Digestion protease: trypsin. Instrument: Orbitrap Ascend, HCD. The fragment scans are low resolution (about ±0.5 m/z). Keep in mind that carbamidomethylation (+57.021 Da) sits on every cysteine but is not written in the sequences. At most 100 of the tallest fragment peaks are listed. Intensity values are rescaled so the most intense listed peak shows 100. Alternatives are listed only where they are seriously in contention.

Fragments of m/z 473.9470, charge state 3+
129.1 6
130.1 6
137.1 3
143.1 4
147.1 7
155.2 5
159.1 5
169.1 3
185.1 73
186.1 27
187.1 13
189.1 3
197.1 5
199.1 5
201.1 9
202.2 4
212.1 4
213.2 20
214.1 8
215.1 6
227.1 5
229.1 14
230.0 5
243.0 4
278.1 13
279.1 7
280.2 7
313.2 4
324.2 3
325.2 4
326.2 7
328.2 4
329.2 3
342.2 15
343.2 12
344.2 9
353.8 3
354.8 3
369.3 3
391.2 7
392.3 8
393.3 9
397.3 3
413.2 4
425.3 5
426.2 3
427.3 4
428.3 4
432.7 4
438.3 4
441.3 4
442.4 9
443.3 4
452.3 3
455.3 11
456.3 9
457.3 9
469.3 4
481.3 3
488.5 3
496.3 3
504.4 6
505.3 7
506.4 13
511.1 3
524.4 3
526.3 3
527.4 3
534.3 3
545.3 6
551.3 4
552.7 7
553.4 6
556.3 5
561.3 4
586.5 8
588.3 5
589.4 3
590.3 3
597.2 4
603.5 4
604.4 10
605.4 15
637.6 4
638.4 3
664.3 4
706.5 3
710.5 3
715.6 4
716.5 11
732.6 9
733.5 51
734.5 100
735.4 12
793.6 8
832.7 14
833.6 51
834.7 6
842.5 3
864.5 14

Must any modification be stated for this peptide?
Modified: yes (a heavy SILAC label on K13).

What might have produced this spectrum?
VLETLASSLHTLK[+8.0142]
Match probability: 99%

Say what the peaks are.
ion	m/z
y1	155.2
a2	185.1
b2	213.2
b3	342.2
y3	369.3
y4	506.4
b5	556.3
y11^2+	604.4
y6	706.5
y7	793.6
y8	864.5

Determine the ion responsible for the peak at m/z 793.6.
Identity of m/z 793.6: y7 - the last 7 residues (SSLHTLK), charge 1+.

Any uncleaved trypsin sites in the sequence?
Zero missed sites.

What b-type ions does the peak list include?
b2, b3 and b5.